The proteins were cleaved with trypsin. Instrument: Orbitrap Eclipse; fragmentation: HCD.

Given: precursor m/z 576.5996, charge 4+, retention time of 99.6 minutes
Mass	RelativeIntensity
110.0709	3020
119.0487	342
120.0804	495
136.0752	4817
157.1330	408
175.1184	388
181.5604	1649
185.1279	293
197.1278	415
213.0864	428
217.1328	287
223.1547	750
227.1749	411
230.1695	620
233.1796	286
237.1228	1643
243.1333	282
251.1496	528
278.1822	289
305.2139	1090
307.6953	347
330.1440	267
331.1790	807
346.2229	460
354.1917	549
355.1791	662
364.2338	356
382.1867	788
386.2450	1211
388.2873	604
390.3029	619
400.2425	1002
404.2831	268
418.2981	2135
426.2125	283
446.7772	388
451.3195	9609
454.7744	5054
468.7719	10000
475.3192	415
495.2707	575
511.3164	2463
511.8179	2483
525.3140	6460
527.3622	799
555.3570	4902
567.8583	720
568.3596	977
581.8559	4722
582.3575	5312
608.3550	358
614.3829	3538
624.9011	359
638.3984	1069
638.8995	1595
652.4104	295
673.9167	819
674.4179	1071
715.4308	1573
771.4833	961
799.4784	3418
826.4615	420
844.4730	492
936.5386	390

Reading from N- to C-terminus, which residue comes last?
K = lysine.

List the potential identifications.
[TMTpro]-IHPFHILIALETYK[TMTpro]
Chance of being right: 0.99

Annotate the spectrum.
[(451.3195, "y1"), (614.3829, "y2"), (307.6953, "y2++"), (715.4308, "y3"), (844.4730, "y4"), (418.2981, "b1"), (555.3570, "b2"), (278.1822, "b2++"), (652.4104, "b3"), (799.4784, "b4"), (400.2425, "b4++"), (936.5386, "b5"), (468.7719, "b5++"), (525.3140, "b6++"), (581.8559, "b7++"), (638.3984, "b8++"), (673.9167, "b9++"), (826.4615, "y4-H2O"), (390.3029, "a1"), (527.3622, "a2"), (771.4833, "a4"), (157.1330, "internal-IA-CO"), (185.1279, "internal-IA"), (223.1547, "internal-HI-CO"), (227.1749, "internal-IL"), (243.1333, "internal-LE"), (251.1496, "internal-HI"), (364.2338, "internal-HIL"), (382.1867, "internal-HPF"), (495.2707, "internal-PFHI"), (608.3550, "internal-PFHIL"), (110.0709, "immonium H"), (120.0804, "immonium F"), (136.0752, "immonium Y"), (305.2139, "tag ion"), (582.3575, "b7++ 13C"), (638.8995, "b8++ 13C"), (674.4179, "b9++ 13C")]